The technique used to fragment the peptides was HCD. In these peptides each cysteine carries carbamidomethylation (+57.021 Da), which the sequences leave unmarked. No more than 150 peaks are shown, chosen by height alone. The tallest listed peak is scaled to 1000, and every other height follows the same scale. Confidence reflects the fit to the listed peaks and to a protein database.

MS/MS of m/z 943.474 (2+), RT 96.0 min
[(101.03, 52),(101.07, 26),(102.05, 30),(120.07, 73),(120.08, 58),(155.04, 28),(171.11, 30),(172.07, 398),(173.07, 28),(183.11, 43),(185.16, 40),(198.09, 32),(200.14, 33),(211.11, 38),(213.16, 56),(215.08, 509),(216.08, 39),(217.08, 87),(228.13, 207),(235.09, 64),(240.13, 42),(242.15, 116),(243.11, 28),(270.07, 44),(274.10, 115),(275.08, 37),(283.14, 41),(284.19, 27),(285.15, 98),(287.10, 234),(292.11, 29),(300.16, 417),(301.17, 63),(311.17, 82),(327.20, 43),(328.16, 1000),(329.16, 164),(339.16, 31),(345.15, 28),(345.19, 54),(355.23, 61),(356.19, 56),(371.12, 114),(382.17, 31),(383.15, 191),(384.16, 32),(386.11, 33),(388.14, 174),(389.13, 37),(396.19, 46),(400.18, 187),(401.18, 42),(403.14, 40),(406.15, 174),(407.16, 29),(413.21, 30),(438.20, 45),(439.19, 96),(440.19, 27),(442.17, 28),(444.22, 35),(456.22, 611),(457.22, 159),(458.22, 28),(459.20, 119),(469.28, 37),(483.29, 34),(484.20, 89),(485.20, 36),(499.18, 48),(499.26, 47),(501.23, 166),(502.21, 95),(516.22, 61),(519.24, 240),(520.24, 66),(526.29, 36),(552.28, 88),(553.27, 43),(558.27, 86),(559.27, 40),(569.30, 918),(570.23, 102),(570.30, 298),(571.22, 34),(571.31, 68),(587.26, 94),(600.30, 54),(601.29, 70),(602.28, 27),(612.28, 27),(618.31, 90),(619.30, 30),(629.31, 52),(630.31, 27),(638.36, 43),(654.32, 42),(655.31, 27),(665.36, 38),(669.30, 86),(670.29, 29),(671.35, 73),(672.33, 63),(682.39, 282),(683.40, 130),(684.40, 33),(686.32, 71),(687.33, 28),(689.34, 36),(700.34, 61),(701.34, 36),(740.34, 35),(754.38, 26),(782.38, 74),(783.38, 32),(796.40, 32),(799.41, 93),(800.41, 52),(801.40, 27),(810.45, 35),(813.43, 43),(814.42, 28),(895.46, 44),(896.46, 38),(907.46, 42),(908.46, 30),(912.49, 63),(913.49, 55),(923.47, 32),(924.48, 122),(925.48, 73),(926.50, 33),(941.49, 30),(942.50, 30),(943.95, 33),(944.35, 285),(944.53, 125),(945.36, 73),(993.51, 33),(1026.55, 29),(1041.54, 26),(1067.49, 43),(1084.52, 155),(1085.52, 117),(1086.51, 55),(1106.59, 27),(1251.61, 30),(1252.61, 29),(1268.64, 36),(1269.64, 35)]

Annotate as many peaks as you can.
120.07 y1 +T, 235.09 y2 +D, 292.11 y3 +G, 406.15 y4 +N, 519.24 y5 +L, 618.31 y6 +V, 689.34 y7 +A, 101.03 b1 +[Carbamyl]-G, 215.08 b2 +N, 328.16 b3 +L, 456.22 b4 +Q, 569.30 b5 +L, 682.39 b6 +L, 810.45 b7 +Q, 924.48 b8 +N, 1084.52 b9 +C, 1268.64 b11 +LA, 102.05 y1-H2O, 217.08 y2-H2O, 274.10 y3-H2O, 388.14 y4-H2O, 389.13 y4-NH3, 501.23 y5-H2O, 502.21 y5-NH3, 600.30 y6-H2O, 601.29 y6-NH3, 438.20 b4-H2O, 439.19 b4-NH3, 552.28 b5-NH3, 665.36 b6-NH3, 907.46 b8-NH3, 1067.49 b9-NH3, 1251.61 b11-NH3, 300.16 a3, 171.11 int. AV, 172.07 int. NG, 185.16 int. VL-CO, 200.14 int. NL-CO, 213.16 int. VL, 228.13 int. NL, 242.15 int. LQ, 243.11 int. QN, 275.08 int. NC, 284.19 int. LAV, 285.15 int. LNG, 287.10 int. NGD, 327.20 int. VLN, 355.23 int. LQL, 356.19 int. NLQ, 400.18 int. LNGD, 403.14 int. QNC, 444.22 int. CLAV, 459.20 int. NCLA, 469.28 int. NLQL, 483.29 int. QLLQ, 516.22 int. LQNC, 101.07 immonium Q, 173.07 int. NG iso1, 216.08 b2 iso1, 301.17 a3 iso1, 329.16 b3 iso1, 401.18 int. LNGD iso1, 407.16 y4 iso1, 440.19 b4-NH3 iso1, 457.22 b4 iso1, 458.22 b4 iso2, 520.24 y5 iso1, 570.30 b5 iso1, 571.31 b5 iso2, 619.30 y6 iso1, 908.46 b8-NH3 iso1, 925.48 b8 iso1, 1085.52 b9 iso1, 1252.61 b11-NH3 iso1, 1269.64 b11 iso1

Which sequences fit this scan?
[Carbamyl]-GNLQLLQNCLAVLNGDT
Confidence in the match: secure, 99%
Alternatives: none in contention

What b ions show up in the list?
b1, b2, b3, b4, b5, b6, b7, b8, b9 and b11.